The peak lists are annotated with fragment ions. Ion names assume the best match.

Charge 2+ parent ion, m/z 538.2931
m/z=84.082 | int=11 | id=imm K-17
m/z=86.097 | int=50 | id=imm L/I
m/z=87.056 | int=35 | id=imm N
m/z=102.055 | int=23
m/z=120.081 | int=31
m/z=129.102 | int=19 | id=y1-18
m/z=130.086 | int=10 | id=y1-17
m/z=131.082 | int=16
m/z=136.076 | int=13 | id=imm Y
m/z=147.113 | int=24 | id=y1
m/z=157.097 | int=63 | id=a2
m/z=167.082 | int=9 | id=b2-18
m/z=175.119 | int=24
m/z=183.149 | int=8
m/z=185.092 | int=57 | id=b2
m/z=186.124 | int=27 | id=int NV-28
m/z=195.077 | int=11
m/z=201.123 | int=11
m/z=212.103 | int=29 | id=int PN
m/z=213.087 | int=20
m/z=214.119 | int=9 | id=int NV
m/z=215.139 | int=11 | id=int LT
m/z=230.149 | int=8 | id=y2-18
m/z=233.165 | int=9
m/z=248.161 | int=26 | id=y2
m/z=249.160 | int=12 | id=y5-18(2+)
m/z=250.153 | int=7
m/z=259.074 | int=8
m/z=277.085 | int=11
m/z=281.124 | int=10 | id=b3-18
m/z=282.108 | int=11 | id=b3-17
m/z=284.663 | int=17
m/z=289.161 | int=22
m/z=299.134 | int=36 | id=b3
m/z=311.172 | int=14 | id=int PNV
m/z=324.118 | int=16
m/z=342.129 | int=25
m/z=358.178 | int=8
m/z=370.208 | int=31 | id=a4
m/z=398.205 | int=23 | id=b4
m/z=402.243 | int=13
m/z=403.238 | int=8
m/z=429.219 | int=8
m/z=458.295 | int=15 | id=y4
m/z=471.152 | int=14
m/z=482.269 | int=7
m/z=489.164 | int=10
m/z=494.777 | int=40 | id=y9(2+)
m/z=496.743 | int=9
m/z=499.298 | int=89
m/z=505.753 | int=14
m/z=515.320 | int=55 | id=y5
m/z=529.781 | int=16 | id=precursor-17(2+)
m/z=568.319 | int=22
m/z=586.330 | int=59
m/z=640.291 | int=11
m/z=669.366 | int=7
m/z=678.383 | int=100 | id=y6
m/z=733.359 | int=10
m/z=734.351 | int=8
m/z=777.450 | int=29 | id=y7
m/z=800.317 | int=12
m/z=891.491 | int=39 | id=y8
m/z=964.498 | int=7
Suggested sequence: SPNVYGPLTK (firm)
Molecular formula: C49H78N12O15; Theoretical neutral mass: 1074.5710 Da; Intensity explained: 59%; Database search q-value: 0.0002; Protein match: Sterol carrier protein 2 (PSYICH_LOCUS1691, A0A9P0CAQ4); Location: 200-209; Taxon: Psylliodes chrysocephalus

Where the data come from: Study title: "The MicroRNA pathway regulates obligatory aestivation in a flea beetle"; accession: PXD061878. In terms of species, the sample is from Psylliodes chrysocephalus. Experimental condition: material: whole body, adult females (pool of 4). Digestion enzyme: trypsin. Recorded with HCD fragmentation (instrument: Q Exactive).